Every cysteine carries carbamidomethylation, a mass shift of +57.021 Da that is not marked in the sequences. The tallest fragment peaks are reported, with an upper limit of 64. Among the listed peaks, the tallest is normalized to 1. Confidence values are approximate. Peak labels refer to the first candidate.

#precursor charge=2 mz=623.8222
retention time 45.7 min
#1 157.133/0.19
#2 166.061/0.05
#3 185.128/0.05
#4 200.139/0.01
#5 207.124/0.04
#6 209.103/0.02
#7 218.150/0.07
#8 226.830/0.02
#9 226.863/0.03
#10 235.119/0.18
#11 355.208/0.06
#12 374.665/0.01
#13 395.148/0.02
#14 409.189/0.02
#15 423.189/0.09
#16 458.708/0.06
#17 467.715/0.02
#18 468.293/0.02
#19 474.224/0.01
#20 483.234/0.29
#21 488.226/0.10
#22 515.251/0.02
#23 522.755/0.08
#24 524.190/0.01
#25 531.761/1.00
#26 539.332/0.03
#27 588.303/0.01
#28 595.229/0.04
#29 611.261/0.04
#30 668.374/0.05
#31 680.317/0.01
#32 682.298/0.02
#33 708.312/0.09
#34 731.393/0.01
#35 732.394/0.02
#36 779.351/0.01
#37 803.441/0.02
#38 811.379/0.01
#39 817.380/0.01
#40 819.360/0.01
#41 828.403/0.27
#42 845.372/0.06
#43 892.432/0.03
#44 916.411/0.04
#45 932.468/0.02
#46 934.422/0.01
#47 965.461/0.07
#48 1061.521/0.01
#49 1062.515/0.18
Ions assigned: 218.150 y2 +AK; 355.208 y3 +H; 468.293 y4 +I; 539.332 y5 +A; 668.374 y6 +E; 828.403 y7 +C; 965.461 y8 +H; 483.234 y8^2; 1062.515 y9 +P; 531.761 y9^2; 588.303 y10^2 +I; 185.128 b2 +AI; 708.312 b6; 779.351 b7 +A; 892.432 b8 +I; 515.251 b9^2 +H; 200.139 y2-18; 811.379 y7-17; 522.755 y9-18^2; 157.133 a2; 680.317 a6; 207.124 int PH-28; 209.103 int HA; 235.119 int PH; 395.148 int PHC; 524.190 int PHCE; 595.229 int PHCEA
Ranked matches:
#1 AIPHCEAIHAK - 99%
Modified residues: only the fixed ones | Formula: C54H87N17O15S | Monoisotopic mass: 1245.6288 Da | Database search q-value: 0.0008 | Precursor neutral mass: 1245.630 Da | Cleavage: one end was not made by the enzyme | Residues whose order the peaks leave open: A10-K11

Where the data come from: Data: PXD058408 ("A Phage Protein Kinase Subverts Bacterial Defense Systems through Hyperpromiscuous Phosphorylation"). Sample species: Escherichia coli. Sample details: material: cells. The digesting enzyme was trypsin. MS2 fragmentation method: HCD.